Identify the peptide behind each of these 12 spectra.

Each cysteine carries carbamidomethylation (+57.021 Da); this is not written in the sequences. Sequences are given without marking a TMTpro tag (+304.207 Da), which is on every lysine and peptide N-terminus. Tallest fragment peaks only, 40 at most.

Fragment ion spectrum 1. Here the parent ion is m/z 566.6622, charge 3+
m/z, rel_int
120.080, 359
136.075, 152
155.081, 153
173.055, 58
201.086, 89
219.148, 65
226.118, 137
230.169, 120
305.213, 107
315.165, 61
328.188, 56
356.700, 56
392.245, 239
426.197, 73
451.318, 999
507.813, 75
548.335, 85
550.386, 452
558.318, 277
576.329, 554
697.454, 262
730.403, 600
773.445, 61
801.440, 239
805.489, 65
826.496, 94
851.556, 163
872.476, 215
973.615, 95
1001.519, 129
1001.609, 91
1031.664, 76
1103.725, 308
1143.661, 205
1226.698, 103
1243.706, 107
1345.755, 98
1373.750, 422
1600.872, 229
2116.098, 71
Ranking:
- SPSPGAAEFVK | 99%
Chemical formula: C65[13C]14H126N14[15N]4O22
Theoretical neutral mass: 1696.9645 Da
Precursor error: +0.1 ppm
Matched intensity: 66%
Order taken from the database: P2-S3, P4-G5
Matched peaks:
- y1, 451.318
- y2, 550.386
- y3, 697.454
- y4, 826.496
- b1, 392.245
- b3, 576.329
- b5, 730.403
- b6, 801.440
- b7, 872.476
- b8, 1001.519
- b3-H2O, 558.318
- a3, 548.335
- a6, 773.445
- int. PG, 155.081
- int. AE, 201.086
- int. PGA, 226.118
- int. PGAAE, 426.197
- immonium F, 120.080
- tag ion, 305.213

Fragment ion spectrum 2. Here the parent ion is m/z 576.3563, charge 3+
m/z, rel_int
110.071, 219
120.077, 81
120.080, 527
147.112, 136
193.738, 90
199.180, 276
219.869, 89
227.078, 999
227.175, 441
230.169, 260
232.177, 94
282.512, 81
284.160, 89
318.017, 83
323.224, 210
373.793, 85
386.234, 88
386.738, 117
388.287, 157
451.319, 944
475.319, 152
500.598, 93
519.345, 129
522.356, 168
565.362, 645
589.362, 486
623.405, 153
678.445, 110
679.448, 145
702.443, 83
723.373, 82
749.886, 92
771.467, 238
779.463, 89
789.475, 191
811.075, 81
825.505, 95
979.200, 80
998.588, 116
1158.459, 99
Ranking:
- GLNISITTTAK | 99%
Chemical formula: C64[13C]14H137N15[15N]4O23
Theoretical neutral mass: 1726.0486 Da
Precursor error: -0.9 ppm
Matched intensity: 30%
Order taken from the database: G1-L2
Matched peaks:
- y1, 451.319
- y2, 522.356
- y3, 623.405
- y5, 825.505
- b2, 475.319
- b3, 589.362
- b4, 702.443
- b5, 789.475
- b5-H2O, 771.467

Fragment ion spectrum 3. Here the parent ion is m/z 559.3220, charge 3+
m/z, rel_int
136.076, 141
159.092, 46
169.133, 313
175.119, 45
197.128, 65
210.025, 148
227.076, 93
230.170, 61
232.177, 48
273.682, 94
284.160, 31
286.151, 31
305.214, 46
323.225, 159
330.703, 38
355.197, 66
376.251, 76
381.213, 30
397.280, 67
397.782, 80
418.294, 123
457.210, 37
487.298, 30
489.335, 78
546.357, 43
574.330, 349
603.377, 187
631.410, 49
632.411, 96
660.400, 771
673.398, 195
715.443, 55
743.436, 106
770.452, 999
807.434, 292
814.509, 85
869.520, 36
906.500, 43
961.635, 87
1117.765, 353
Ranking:
- ALGGGM[+15.9949]VPVSAIAGR | 99%
Chemical formula: C66[13C]7H127N19[15N]2O21S
Theoretical neutral mass: 1674.9412 Da
Precursor error: +1.8 ppm
Matched intensity: 67%
Order taken from the database: A11-G14
Matched peaks:
- y1, 175.119
- y5, 487.298
- y6, 574.330
- y7, 673.398
- y8, 770.452
- y9, 869.520
- b1, 376.251
- b2, 489.335
- b3, 546.357
- b4, 603.377
- b5, 660.400
- b6, 807.434
- b7, 906.500
- y3-NH3, 286.151
- b6-CH4SO, 743.436
- int. VP-CO, 169.133
- int. VP, 197.128
- int. PVS, 284.160
- int. PVSA, 355.197
- tag ion, 305.214

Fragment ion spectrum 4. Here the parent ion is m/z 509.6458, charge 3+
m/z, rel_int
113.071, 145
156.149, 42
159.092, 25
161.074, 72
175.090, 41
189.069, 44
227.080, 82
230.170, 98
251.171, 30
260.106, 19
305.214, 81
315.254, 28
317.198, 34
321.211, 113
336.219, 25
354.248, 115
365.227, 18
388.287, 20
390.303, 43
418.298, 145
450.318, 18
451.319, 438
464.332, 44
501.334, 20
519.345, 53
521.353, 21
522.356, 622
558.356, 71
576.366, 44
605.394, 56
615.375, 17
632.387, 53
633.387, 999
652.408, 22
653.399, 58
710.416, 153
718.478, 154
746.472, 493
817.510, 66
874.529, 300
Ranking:
- LTGGLAGMAK | 99%
Chemical formula: C55[13C]14H121N13[15N]4O18S
Theoretical neutral mass: 1525.9147 Da
Precursor error: +0.5 ppm
Matched intensity: 80%
Order taken from the database: none
Matched peaks:
- y1, 451.319
- y2, 522.356
- y3, 653.399
- y4, 710.416
- b1, 418.298
- b2, 519.345
- b3, 576.366
- b4, 633.387
- b5, 746.472
- b6, 817.510
- b7, 874.529
- b2-H2O, 501.334
- b3-H2O, 558.356
- b4-H2O, 615.375
- a1, 390.303
- a4, 605.394
- a5, 718.478
- int. GM-CO, 161.074
- int. GM, 189.069
- int. AGM, 260.106
- tag ion, 305.214

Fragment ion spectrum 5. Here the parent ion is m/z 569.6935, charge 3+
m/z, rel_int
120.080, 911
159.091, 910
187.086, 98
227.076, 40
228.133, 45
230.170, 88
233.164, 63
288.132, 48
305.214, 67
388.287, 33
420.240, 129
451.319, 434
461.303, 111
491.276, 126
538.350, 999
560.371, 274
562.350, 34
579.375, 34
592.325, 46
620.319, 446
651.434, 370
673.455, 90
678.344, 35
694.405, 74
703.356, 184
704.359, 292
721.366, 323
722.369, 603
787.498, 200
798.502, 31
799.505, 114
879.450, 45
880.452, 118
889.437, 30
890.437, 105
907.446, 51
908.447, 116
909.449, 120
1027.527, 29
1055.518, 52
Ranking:
- GVVINLLDQK | 99%
Chemical formula: C65[13C]14H137N15[15N]4O21
Theoretical neutral mass: 1706.0588 Da
Precursor error: -0.0 ppm
Matched intensity: 17%
Order taken from the database: G1-V2
Matched peaks:
- y1, 451.319
- y2, 579.375
- y3, 694.405
- b2, 461.303
- b3, 560.371
- b4, 673.455
- b5, 787.498
- y2-NH3, 562.350
- tag ion, 305.214

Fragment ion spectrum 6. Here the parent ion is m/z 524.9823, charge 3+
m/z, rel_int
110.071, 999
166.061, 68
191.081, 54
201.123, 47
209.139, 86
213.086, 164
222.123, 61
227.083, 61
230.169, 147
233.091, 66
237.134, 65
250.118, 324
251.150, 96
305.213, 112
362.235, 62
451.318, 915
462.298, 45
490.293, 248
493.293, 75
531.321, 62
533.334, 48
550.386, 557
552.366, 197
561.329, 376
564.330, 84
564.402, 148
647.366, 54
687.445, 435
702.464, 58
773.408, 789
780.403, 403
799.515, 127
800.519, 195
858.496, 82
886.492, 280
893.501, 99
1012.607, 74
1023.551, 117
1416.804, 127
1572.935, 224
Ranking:
- GQAPDIHVK | 99%
Chemical formula: C58[13C]14H119N15[15N]4O19
Theoretical neutral mass: 1571.9281 Da
Precursor error: -1.9 ppm
Matched intensity: 70%
Order taken from the database: P4-D5
Matched peaks:
- y1, 451.318
- y2, 550.386
- y3, 687.445
- y6, 1012.607
- b1, 362.235
- b2, 490.293
- b3, 561.329
- b5, 773.408
- b6, 886.492
- b7, 1023.551
- a2, 462.298
- a3, 533.334
- a6, 858.496
- precursor, 1572.935
- int. HV-CO, 209.139
- int. PD, 213.086
- int. HV, 237.134
- int. IH, 251.150
- immonium H, 110.071
- tag ion, 305.213

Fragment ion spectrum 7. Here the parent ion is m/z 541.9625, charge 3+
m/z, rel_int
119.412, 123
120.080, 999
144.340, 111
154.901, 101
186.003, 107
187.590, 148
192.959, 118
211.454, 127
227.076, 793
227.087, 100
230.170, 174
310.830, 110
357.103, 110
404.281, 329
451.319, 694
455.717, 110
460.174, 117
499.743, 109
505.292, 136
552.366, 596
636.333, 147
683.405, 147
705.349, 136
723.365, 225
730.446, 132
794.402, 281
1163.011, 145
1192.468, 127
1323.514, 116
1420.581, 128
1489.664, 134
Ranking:
- AEMSAFMTK | 99%
Chemical formula: C59[13C]14H120N12[15N]4O20S2
Theoretical neutral mass: 1622.8657 Da
Precursor error: -0.0 ppm
Matched intensity: 49%
Order taken from the database: A1-E2
Matched peaks:
- y1, 451.319
- y2, 552.366
- y3, 683.405
- b2, 505.292
- b3, 636.333
- b4, 723.365
- b5, 794.402
- b4-H2O, 705.349
- immonium F, 120.080

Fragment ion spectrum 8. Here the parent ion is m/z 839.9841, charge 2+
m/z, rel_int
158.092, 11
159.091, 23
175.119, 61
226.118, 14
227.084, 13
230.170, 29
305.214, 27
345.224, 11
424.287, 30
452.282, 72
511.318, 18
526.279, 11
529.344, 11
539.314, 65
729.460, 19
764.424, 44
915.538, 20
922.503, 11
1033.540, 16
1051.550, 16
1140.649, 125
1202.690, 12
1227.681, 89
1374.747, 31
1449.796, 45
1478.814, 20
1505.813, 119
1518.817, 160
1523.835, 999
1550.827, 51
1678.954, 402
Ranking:
- FSPQWTVLAGLR | 99%
Chemical formula: C73[13C]7H124N18[15N]2O19
Theoretical neutral mass: 1677.9527 Da
Precursor error: +0.6 ppm
Matched intensity: 41%
Order taken from the database: P3-Q4, L8-A9, G10-L11
Matched peaks:
- y1, 175.119
- y3, 345.224
- y5, 529.344
- y7, 729.460
- y8, 915.538
- y10, 1140.649
- y11, 1227.681
- b1, 452.282
- b2, 539.314
- b4, 764.424
- b6, 1051.550
- y1-NH3, 158.092
- b6-H2O, 1033.540
- a1, 424.287
- a2, 511.318
- precursor, 1678.954
- immonium W, 159.091
- tag ion, 305.214

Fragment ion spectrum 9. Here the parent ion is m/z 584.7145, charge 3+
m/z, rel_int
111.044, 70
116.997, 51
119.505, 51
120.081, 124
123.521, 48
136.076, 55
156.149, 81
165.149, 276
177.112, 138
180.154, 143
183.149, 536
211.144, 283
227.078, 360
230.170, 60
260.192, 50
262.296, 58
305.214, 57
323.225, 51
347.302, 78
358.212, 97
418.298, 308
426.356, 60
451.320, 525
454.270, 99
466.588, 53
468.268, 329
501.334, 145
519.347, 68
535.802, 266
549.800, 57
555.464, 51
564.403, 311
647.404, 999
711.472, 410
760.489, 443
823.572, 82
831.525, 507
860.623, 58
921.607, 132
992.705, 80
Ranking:
- LTQLAPIFLK | 99%
Chemical formula: C72[13C]14H144N14[15N]4O19
Theoretical neutral mass: 1751.1206 Da
Precursor error: +0.6 ppm
Matched intensity: 65%
Order taken from the database: P6-I7
Matched peaks:
- y1, 451.320
- y2, 564.403
- y3, 711.472
- y5, 921.607
- b1, 418.298
- b2, 519.347
- b3, 647.404
- b4, 760.489
- b5, 831.525
- b2-H2O, 501.334
- int. PI-CO, 183.149
- int. PI, 211.144
- int. PIF, 358.212
- immonium F, 120.081
- tag ion, 305.214

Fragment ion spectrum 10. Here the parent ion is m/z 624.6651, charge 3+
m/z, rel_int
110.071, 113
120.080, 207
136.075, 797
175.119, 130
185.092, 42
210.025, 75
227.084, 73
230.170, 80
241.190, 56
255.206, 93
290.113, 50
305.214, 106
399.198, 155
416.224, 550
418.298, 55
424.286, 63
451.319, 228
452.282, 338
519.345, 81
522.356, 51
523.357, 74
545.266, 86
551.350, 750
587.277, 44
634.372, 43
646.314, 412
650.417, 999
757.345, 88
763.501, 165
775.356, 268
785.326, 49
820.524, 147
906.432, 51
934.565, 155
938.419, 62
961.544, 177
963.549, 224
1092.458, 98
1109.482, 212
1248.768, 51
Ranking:
- FVVIGNYETEPSGR | 99%
Chemical formula: C78[13C]7H131N19[15N]2O26
Theoretical neutral mass: 1870.9750 Da
Precursor error: -0.8 ppm
Matched intensity: 79%
Order taken from the database: P11-G13
Matched peaks:
- y1, 175.119
- y4, 416.224
- y5, 545.266
- y6, 646.314
- y7, 775.356
- y8, 938.419
- y10, 1109.482
- b1, 452.282
- b2, 551.350
- b3, 650.417
- b4, 763.501
- b5, 820.524
- b6, 934.565
- y4-NH3, 399.198
- y7-H2O, 757.345
- y10-NH3, 1092.458
- a1, 424.286
- a2, 523.357
- int. PS, 185.092
- immonium F, 120.080
- immonium Y, 136.075
- tag ion, 305.214

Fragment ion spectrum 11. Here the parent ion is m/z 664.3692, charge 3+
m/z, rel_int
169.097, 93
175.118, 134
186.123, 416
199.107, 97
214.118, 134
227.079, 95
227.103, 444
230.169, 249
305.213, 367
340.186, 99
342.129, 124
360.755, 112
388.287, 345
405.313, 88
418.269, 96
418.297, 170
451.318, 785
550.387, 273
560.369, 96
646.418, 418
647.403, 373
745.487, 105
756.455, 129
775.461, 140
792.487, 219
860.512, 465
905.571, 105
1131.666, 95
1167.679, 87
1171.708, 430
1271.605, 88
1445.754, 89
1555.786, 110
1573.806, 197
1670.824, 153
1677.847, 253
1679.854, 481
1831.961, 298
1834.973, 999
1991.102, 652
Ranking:
- IQGSTSYDDLKR | 90%
Chemical formula: C74[13C]14H145N19[15N]4O28
Theoretical neutral mass: 1990.0980 Da
Precursor error: -6.2 ppm
Matched intensity: 20%
Order taken from the database: G3-D8, L10-K11
Matched peaks:
- y1, 175.118
- y3++, 360.755
- y4++, 418.269
- y10, 1445.754
- y11, 1573.806
- b1, 418.297
- b9, 1271.605
- y11-H2O, 1555.786
- precursor, 1991.102
- tag ion, 305.213

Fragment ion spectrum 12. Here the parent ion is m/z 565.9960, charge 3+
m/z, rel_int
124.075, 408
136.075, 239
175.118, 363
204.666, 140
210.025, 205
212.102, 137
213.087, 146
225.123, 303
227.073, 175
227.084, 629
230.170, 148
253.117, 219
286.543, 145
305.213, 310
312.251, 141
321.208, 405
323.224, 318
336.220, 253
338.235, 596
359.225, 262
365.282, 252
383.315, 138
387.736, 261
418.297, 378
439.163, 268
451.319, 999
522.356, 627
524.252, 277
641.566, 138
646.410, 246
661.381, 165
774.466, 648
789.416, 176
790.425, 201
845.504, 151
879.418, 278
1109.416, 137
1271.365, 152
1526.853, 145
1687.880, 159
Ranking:
- LVEAGAEAEAK | 99%
Chemical formula: C62[13C]14H128N14[15N]4O24
Theoretical neutral mass: 1694.9700 Da
Precursor error: -2.3 ppm
Matched intensity: 30%
Order taken from the database: V2-E3, A4-G5, E7-E9
Matched peaks:
- y1, 451.319
- y2, 522.356
- b1, 418.297
- b3, 646.410
- b5, 774.466
- b6, 845.504
- tag ion, 305.213

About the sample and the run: The protein sample was treated with trypsin for digestion. Tandem mass spectra were obtained on Orbitrap Exploris 480. Fragment m/z values are singly charged equivalents where a charge could be assigned, and as recorded otherwise.